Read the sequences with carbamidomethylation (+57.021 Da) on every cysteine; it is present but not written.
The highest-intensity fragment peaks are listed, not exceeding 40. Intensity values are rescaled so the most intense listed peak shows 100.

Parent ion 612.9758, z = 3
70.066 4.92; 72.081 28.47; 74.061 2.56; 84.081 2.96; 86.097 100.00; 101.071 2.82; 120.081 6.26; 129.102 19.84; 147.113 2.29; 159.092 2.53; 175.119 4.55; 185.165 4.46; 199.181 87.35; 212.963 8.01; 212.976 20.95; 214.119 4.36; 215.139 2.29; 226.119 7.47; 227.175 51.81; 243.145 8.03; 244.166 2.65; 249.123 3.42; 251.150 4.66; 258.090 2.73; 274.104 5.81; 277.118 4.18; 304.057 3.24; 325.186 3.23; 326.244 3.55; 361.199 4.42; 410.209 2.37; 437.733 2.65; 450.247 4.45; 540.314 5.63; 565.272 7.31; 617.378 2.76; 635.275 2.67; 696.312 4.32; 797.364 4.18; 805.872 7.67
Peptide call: LLVNKPSCQTMDQFR
Certainty: confident, 99%
Not ruled out: none close
Precursor error: +1.8 ppm
Explained intensity: 75%
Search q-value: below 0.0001
From protein: Uncharacterized protein (CNAG_00586, J9VH65)
Position in protein: 27-41
Neutral mass: 1835.906 Da
Peak assignments: y1 +R (175.119); y3 +QF (450.247); y4 +D (565.272); y5 +M (696.312); y6 +T (797.364); y10++ (635.275); y13++ +VNK (805.872); b2 +LL (227.175); b3 +V (326.244); a2 (199.181); int. VN (214.119); int. NK (243.145); immonium P (70.066); immonium V (72.081); immonium T (74.061); immonium K-NH3 (84.081); immonium L/I (86.097); immonium Q (101.071); immonium F (120.081)

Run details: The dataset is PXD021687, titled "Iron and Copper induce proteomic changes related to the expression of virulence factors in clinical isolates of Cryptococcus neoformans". The sample originates from Cryptococcus neoformans VNI. Cells were broken by bead beating in lysis buffer and the cytoplasmic extract was cleaned on a concentrator gel. Proteins were reduced, alkylated and digested in-gel with trypsin. Label-free nanoLC-MS/MS was run on an EASY-nLC1000 with a Q Exactive HF. Sample conditions: strain: clinical isolate 2807 (VNI); material: cytoplasmic protein extract of yeast cells; medium: minimal medium. For digestion, trypsin was used. Instrument: Q Exactive HF.